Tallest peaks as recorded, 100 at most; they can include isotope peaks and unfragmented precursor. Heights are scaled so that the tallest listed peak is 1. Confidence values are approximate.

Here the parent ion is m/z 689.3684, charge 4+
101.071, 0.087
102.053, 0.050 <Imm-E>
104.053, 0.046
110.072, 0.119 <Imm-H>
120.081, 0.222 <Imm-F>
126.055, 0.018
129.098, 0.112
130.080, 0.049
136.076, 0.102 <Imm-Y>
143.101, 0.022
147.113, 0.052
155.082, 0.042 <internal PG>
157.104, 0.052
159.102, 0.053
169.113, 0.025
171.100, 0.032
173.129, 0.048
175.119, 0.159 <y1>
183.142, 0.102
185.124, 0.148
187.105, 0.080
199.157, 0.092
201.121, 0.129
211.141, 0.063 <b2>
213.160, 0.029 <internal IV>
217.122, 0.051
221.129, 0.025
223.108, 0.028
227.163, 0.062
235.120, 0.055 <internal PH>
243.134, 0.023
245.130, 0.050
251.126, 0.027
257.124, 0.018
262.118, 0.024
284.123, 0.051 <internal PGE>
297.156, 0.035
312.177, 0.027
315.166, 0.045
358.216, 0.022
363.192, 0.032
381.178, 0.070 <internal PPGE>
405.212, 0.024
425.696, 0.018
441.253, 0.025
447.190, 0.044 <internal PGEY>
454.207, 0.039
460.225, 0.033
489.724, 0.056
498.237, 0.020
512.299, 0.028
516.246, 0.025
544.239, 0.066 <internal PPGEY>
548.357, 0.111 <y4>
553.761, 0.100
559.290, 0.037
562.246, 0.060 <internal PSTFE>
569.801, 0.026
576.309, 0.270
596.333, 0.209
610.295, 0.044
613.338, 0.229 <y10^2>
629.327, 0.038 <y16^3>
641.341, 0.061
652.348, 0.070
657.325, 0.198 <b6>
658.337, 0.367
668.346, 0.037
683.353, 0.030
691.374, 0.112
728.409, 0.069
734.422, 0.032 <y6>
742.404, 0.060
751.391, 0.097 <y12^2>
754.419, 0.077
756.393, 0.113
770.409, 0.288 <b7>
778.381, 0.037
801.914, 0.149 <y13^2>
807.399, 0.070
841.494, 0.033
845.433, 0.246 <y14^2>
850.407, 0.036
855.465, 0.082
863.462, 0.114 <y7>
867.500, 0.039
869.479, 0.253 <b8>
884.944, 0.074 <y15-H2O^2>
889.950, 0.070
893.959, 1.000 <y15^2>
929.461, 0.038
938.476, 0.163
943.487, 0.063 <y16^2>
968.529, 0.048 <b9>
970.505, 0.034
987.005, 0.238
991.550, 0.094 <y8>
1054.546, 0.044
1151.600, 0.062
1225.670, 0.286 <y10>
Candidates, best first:
* LPPGEYIVVPSTFEPHKEADFILR [firm]
Theoretical neutral mass: 2753.4429 Da
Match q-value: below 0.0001
Stretches of unproven order: L1-P2, P3-Y6, F13-E14, P15-H16, A19-D20, F21-L23

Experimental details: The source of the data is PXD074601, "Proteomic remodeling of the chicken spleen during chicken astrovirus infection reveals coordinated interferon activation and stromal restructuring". The origin of the sample is Gallus gallus. Conditions of this sample: strain: specific-pathogen-free White Leghorn; material: spleen; time: 4 days post-infection. The sample was digested using trypsin. Instrument: Q Exactive.